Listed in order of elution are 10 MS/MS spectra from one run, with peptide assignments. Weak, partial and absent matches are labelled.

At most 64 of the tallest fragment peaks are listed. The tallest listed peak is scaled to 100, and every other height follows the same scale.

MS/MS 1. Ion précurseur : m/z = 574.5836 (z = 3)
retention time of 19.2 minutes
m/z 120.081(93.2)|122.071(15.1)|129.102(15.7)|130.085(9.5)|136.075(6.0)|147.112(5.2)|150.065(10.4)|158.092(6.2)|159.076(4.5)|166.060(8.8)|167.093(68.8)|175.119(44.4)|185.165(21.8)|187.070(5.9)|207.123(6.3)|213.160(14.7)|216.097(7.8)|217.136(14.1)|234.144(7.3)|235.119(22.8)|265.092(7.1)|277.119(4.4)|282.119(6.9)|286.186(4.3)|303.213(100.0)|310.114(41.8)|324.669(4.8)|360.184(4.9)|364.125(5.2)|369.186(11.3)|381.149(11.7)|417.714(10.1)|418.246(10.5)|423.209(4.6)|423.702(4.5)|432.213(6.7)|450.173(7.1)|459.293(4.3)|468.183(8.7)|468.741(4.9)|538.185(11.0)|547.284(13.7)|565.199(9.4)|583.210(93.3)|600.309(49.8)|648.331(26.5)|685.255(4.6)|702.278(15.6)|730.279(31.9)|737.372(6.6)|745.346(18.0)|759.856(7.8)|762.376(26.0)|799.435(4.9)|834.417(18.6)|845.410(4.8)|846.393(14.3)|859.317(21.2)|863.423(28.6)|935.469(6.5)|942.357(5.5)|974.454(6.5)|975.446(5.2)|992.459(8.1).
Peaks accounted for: 175.12 y1 +R, 303.21 y2 +K, 418.25 y3 +D, 547.28 y4 +E, 648.33 y5 +T, 324.67 y5^2, 762.38 y6 +N, 863.42 y7 +T, 432.21 y7^2, 992.46 y8 +E, 310.11 b2 +[+57.0215]-HD, 381.15 b3 +A, 468.18 b4 +S, 583.21 b5 +D, 730.28 b6 +F, 859.32 b7 +E, 158.09 y1-17, 286.19 y2-17, 745.35 y6-17, 845.41 y7-18, 846.39 y7-17, 423.21 y7-18^2, 423.70 y7-17^2, 974.45 y8-18, 975.45 y8-17, 450.17 b4-18, 565.20 b5-18, 942.36 b8-18, 167.09 a1, 282.12 a2, 159.08 internal-AS, 187.07 internal-DA, 216.10 internal-TN, 277.12 internal-FE, 120.08 imm F
First choice: [+57.0215]-HDASDFETNTEDKR, 0.60 or H[+57.0215]DASDFETNTEDKR, 0.15 or other, 0.25
Too few site-determining ions to place the modification firmly.

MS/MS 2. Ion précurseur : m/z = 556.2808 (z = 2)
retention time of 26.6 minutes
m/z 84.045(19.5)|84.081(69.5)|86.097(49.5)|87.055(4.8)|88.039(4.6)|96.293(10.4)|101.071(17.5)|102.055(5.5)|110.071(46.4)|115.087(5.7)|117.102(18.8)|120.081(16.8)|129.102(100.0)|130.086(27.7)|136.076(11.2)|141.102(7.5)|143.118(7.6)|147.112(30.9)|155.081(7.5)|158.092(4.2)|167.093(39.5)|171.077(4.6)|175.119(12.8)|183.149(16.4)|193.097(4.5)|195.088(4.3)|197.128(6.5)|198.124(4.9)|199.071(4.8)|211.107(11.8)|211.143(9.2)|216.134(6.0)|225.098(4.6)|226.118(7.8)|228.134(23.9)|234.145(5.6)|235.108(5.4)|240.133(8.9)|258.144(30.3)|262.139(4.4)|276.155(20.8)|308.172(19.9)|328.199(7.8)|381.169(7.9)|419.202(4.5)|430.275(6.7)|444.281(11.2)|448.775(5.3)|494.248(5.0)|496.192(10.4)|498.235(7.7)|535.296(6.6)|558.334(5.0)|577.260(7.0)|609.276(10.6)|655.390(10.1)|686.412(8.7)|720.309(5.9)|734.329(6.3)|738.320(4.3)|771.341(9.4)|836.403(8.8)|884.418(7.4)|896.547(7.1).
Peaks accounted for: 147.11 y1 +K, 276.16 y2 +E, 577.26 y4 +WD, 771.34 y5 +H[+57.0215], 884.42 y6 +L, 228.13 b2 +VQ, 535.30 b4 +LH[+57.0215], 836.40 b6 +WD, 129.10 y1-18, 130.09 y1-17, 258.14 y2-18, 498.24 y7-17^2, 211.11 b2-17, 494.25 internal-LH[+57.0215]W, 496.19 internal-H[+57.0215]WD, 609.28 internal-LH[+57.0215]WD, 84.05 imm E-18, 84.08 imm K-17, 86.10 imm L/I, 88.04 imm D, 101.07 imm Q, 102.06 imm E, 110.07 imm H
First choice: VQLH[+57.0215]WDEK, 0.90
From protein: Leucine--tRNA ligase (leuS, Q8XBN8); Organism: Escherichia coli

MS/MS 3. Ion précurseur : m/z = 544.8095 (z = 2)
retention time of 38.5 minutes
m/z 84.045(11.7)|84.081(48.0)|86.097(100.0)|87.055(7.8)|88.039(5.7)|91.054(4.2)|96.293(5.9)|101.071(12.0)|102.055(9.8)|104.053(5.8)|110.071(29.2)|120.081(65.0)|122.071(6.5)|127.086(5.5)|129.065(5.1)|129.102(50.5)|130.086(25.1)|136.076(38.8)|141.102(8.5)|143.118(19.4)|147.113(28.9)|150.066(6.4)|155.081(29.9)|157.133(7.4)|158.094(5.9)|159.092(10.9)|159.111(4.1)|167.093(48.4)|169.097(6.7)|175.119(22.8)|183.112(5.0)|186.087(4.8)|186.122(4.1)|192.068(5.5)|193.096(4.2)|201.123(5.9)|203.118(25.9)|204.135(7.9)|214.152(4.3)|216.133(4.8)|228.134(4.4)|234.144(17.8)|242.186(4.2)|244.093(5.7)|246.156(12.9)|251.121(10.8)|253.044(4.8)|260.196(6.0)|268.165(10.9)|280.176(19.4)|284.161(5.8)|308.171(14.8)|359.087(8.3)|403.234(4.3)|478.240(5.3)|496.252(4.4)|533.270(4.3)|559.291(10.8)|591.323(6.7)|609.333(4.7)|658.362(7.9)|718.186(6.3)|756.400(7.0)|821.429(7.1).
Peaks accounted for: 147.11 y1 +K, 234.14 y2 +S, 308.17 b2 +[+57.0215]-HI, 496.25 b4 +ST, 609.33 b5 +I, 756.40 b6 +F, 129.10 y1-18, 130.09 y1-17, 216.13 y2-18, 478.24 b4-18, 591.32 b5-18, 167.09 a1, 280.18 a2, 183.11 internal-IS-18, 201.12 internal-IS, 84.08 imm K-17, 86.10 imm L/I, 110.07 imm H, 120.08 imm F
First choice: [+57.0215]-HISTIFVSK, 0.55 or H[+57.0215]ISTIFVSK, 0.15 or other, 0.30
Too few site-determining ions to place the modification firmly.

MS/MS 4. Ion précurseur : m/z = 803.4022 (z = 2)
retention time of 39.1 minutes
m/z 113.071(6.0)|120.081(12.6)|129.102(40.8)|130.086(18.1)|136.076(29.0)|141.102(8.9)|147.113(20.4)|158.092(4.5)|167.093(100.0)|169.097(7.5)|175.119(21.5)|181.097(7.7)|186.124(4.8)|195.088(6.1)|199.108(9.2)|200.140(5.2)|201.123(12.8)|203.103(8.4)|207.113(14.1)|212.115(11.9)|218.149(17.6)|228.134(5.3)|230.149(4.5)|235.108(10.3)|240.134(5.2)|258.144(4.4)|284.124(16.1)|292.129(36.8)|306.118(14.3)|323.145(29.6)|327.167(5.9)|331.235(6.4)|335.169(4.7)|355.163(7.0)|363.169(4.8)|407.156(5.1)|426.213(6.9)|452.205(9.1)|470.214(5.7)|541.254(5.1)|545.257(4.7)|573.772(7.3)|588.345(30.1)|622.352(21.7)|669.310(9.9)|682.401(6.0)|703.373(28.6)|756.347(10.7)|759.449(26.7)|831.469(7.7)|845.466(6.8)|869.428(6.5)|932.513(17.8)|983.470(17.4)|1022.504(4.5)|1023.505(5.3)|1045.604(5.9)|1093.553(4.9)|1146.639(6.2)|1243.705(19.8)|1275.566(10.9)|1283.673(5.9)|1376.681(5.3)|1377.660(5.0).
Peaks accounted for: 147.11 y1 +K, 218.15 y2 +A, 331.24 y3 +I, 1283.67 y11, 323.15 b2 +H[+57.0215]Q, 470.21 b3 +F, 541.25 b4 +A, 669.31 b5 +Q, 756.35 b6 +S, 869.43 b7 +L, 983.47 b8 +N, 573.77 b9^2 +Y, 1275.57 b10 +E, 129.10 y1-18, 130.09 y1-17, 200.14 y2-18, 201.12 y2-17, 306.12 b2-17, 452.21 b3-18, 426.21 b7-18^2, 167.09 a1, 228.13 internal-LN, 407.16 internal-NYE, 120.08 imm F, 136.08 imm Y
First choice: H[+57.0215]QFAQSLNYEIAK, 0.55 or [+57.0215]-HQFAQSLNYEIAK, 0.35
Too few site-determining ions to place the modification firmly.
From protein: Phosphate acetyltransferase (pta, P0A9M8); Organism: Escherichia coli

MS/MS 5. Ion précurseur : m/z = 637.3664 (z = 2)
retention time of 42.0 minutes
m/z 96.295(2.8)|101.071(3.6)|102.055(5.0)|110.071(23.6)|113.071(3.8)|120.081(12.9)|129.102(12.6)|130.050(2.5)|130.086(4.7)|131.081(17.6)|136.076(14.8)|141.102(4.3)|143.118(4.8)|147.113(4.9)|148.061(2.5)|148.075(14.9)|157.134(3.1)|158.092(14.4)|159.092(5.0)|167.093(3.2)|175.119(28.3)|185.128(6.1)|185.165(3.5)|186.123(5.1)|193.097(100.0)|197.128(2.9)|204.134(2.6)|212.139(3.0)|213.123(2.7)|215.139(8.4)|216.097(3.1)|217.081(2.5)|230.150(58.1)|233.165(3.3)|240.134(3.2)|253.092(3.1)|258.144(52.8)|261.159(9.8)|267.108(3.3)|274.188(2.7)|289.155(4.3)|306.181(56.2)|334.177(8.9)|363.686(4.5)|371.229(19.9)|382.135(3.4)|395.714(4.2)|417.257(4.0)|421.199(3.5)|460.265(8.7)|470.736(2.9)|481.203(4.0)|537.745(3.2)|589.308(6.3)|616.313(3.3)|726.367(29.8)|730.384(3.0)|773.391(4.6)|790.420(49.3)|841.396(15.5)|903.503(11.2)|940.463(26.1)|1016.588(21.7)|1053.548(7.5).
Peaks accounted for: 175.12 y1 +R, 417.26 y3 +NK, 790.42 y6 +PFE, 395.71 y6^2, 903.50 y7 +I, 1016.59 y8 +L, 258.14 b2 +[+57.0215]-TV, 371.23 b3 +L, 158.09 y1-17, 773.39 y6-17, 240.13 b2-18, 131.08 a1, 230.15 a2, 616.31 internal-PFENK, 102.06 imm E, 120.08 imm F
First choice: [+57.0215]-TVLIPFENKR, 0.40 or other, 0.60

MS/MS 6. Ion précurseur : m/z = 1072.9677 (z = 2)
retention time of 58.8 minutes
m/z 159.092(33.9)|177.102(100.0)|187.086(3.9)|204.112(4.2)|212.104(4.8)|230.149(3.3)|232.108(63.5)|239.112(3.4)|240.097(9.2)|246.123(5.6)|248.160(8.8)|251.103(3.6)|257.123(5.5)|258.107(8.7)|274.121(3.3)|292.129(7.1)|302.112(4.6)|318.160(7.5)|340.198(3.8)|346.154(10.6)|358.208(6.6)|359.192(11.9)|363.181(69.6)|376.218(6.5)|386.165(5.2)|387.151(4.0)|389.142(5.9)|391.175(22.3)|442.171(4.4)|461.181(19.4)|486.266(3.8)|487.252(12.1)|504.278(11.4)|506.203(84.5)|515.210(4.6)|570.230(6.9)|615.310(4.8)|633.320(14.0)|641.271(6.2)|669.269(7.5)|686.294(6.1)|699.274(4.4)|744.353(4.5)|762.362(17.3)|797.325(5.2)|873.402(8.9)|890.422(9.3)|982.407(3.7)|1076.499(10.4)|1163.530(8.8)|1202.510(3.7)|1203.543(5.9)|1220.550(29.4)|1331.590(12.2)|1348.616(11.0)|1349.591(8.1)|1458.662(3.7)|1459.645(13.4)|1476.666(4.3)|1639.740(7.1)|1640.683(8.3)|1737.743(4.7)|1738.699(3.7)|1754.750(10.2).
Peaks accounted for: 248.16 y2 +TK, 376.22 y3 +Q, 504.28 y4 +Q, 633.32 y5 +E, 762.36 y6 +E, 890.42 y7 +Q, 1076.50 y8 +W, 1163.53 y9 +S, 1220.55 y10 +G, 1348.62 y11 +Q, 1476.67 y12 +Q, 1639.74 y13 +Y, 1754.75 y14 +D, 391.18 b2 +[+57.0215]-FW, 506.20 b3 +D, 669.27 b4 +Y, 797.33 b5 +Q, 982.41 b7 +QG, 230.15 y2-18, 358.21 y3-18, 359.19 y3-17, 486.27 y4-18, 487.25 y4-17, 615.31 y5-18, 744.35 y6-18, 873.40 y7-17, 1203.54 y10-17, 1331.59 y11-17, 1458.66 y12-18, 1459.65 y12-17, 1737.74 y14-17, 177.10 a1, 363.18 a2, 641.27 a4, 240.10 internal-QE-18, 246.12 internal-SW-28, 257.12 internal-QQ, 258.11 internal-QE, 274.12 internal-SW, 292.13 internal-YQ, 302.11 internal-WD, 386.17 internal-EQQ, 387.15 internal-QEE, 515.21 internal-QEEQ, 159.09 imm W
First choice: [+57.0215]-FWDYQQGSWQEEQQTK, 0.70 or other, 0.30

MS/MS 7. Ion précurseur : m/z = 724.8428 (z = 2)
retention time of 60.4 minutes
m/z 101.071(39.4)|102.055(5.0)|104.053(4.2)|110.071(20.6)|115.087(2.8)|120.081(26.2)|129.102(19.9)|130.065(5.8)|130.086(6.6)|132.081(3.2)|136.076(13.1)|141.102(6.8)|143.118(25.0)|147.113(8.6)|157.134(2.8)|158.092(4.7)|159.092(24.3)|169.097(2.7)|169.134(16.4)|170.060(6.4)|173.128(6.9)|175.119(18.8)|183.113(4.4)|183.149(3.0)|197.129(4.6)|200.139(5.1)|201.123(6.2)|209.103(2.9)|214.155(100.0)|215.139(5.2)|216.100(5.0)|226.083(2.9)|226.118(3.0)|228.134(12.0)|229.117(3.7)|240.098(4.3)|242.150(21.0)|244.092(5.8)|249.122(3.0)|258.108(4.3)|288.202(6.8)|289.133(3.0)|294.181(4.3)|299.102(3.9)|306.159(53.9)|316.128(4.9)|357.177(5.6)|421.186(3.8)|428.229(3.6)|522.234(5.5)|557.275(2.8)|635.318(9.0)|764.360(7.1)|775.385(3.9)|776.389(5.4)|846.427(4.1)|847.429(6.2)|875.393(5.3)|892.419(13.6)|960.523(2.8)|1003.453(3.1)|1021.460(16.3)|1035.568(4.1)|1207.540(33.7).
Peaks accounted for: 175.12 y1 +R, 306.16 y2 +M, 421.19 y3 +D, 522.23 y4 +T, 635.32 y5 +L, 764.36 y6 +E, 892.42 y7 +Q, 1021.46 y8 +E, 1207.54 y9 +W, 242.15 b2 +[+57.0215]-AI, 428.23 b3 +W, 557.28 b4 +E, 158.09 y1-17, 289.13 y2-17, 875.39 y7-17, 1003.45 y8-18, 101.07 a1, 214.16 a2, 197.13 internal-LT-18, 215.14 internal-LT, 240.10 internal-EQ-18, 258.11 internal-EQ, 316.13 internal-WE, 102.06 imm E, 104.05 imm M, 159.09 imm W
First choice: [+57.0215]-AIWEQELTDMR, 0.70 or other, 0.30

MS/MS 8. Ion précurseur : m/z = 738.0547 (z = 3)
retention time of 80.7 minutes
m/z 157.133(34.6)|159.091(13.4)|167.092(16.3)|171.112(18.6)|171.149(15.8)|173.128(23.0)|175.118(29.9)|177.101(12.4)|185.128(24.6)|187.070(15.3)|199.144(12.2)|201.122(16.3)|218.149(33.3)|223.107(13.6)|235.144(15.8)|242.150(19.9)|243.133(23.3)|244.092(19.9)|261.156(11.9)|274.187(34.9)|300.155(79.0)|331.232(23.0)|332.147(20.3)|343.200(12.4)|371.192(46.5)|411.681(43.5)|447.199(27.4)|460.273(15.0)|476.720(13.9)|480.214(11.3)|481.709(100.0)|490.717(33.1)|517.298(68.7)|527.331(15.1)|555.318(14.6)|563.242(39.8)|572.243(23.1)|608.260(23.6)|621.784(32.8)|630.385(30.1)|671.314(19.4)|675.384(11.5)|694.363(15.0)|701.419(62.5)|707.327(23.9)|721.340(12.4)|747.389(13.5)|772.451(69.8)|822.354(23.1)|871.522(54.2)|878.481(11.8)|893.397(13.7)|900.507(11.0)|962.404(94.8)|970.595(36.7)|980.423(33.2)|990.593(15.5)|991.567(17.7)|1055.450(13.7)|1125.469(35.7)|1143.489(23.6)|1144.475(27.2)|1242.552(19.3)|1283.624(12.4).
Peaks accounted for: 218.15 y2 +AK, 331.23 y3 +L, 460.27 y4 +E, 517.30 y5 +G, 630.39 y6 +L, 701.42 y7 +A, 772.45 y8 +A, 871.52 y9 +V, 970.60 y10 +V, 332.15 b2 +HH[+57.0215], 608.26 b4 +FE, 707.33 b5 +V, 822.35 b6 +D, 411.68 b6^2, 893.40 b7 +A, 447.20 b7^2, 980.42 b8 +S, 490.72 b8^2, 1143.49 b9 +Y, 572.24 b9^2, 1242.55 b10 +V, 621.78 b10^2, 671.31 b11^2 +V, 201.12 y2-17, 962.40 b8-18, 481.71 b8-18^2, 1125.47 b9-18, 563.24 b9-18^2, 157.13 internal-AL-28, 171.11 internal-VA, 171.15 internal-VV-28, 185.13 internal-AL, 187.07 internal-DA, 199.14 internal-VV, 242.15 internal-VAA, 243.13 internal-EL, 300.16 internal-LGE, 371.19 internal-ALGE
First choice: HH[+57.0215]FEVDASYVVVAALGELAK, 0.40 or H[+57.0215]HFEVDASYVVVAALGELAK, 0.30 or [+57.0215]-HHFEVDASYVVVAALGELAK, 0.05 or other, 0.25
Too few site-determining ions to place the modification firmly.

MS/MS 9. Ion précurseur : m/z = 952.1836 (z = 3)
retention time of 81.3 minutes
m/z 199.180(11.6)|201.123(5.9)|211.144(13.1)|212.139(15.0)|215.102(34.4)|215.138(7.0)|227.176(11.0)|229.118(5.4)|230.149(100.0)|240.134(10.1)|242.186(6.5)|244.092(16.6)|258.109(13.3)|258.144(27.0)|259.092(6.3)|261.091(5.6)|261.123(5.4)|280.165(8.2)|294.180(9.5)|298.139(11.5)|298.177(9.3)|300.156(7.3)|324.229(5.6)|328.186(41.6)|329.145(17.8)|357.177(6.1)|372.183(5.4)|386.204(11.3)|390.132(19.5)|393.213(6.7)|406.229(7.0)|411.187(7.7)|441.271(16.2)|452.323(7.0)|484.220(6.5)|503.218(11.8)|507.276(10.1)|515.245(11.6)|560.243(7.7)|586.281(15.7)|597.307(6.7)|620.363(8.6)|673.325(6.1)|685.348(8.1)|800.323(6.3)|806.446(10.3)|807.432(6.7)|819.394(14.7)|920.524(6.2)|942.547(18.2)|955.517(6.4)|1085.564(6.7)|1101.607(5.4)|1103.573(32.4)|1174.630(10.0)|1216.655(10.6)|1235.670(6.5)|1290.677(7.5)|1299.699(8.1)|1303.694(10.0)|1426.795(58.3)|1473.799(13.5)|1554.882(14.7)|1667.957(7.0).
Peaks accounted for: 406.23 y4, 507.28 y5 +T, 620.36 y6 +L, 806.45 y7 +W, 1103.57 y10 +PAE, 1216.66 y11 +L, 1426.80 y13 +PI, 1554.88 y14 +K, 1667.96 y15 +I, 258.14 b2 +[+57.0215]-SL, 386.20 b3 +Q, 515.25 b4 +E, 586.28 b5 +A, 685.35 b6 +V, 1174.63 b20^2, 1085.56 y10-18, 1290.68 y23-17^2, 240.13 b2-18, 230.15 a2, 199.18 internal-II-28, 211.14 internal-PI, 215.14 internal-LT, 227.18 internal-II, 242.19 internal-IK, 258.11 internal-QE, 259.09 internal-EE, 261.09 internal-ME, 298.14 internal-PAE, 300.16 internal-EAV, 324.23 internal-PIL, 329.15 internal-QEA, 390.13 internal-MEE, 452.32 internal-IIKP, 484.22 internal-PAEW, 503.22 internal-MEEI
First choice: [+57.0215]-SLQEAVMEEIIKPILPAEWLTSATK, 0.75 or other, 0.25

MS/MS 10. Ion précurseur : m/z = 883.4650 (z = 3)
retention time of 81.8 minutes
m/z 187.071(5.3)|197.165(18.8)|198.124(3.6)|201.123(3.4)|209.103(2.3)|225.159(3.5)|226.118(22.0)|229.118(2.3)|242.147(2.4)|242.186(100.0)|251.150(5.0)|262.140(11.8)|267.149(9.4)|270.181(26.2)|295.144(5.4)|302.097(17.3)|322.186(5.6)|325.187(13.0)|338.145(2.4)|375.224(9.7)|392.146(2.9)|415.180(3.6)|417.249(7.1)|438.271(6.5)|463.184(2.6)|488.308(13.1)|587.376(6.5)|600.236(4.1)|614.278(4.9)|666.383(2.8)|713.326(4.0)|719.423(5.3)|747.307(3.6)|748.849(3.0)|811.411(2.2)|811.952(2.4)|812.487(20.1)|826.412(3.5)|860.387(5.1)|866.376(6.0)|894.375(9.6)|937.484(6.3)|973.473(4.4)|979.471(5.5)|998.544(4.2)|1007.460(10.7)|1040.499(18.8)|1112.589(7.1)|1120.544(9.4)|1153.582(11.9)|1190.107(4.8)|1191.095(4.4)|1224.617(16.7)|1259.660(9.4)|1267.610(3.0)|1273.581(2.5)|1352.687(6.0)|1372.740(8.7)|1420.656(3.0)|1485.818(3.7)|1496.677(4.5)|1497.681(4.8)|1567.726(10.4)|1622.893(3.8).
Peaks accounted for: 262.14 y2 +DK, 375.22 y3 +L, 488.31 y4 +L, 587.38 y5 +V, 812.49 y7 +PQ, 998.54 y9 +DA, 1112.59 y10 +N, 1259.66 y11 +F, 1372.74 y12 +L, 1485.82 y13 +L, 1622.89 y14 +H, 811.95 y14^2, 1190.11 y20^2, 270.18 b2 +[+57.0215]-LV, 417.25 b3 +F, 826.41 b6 +FFD, 242.19 a2, 187.07 internal-DA, 198.12 internal-PQ-28, 201.12 internal-LD-28, 209.10 internal-AH, 226.12 internal-PQ, 229.12 internal-LD, 251.15 internal-HL, 267.15 internal-FF-28, 295.14 internal-FF, 322.19 internal-AHL, 325.19 internal-PQV, 338.15 internal-EAH, 392.15 internal-FDE, 438.27 internal-PQVL, 463.18 internal-FDEA, 666.38 internal-PQVLLD
First choice: [+57.0215]-LVFFFDEAHLLFNDAPQVLLDK, 0.70 or other, 0.30

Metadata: Organism of origin: Escherichia coli. Proteins were subjected to digestion with trypsin. Acquisition details: instrument Q Exactive, fragmentation HCD.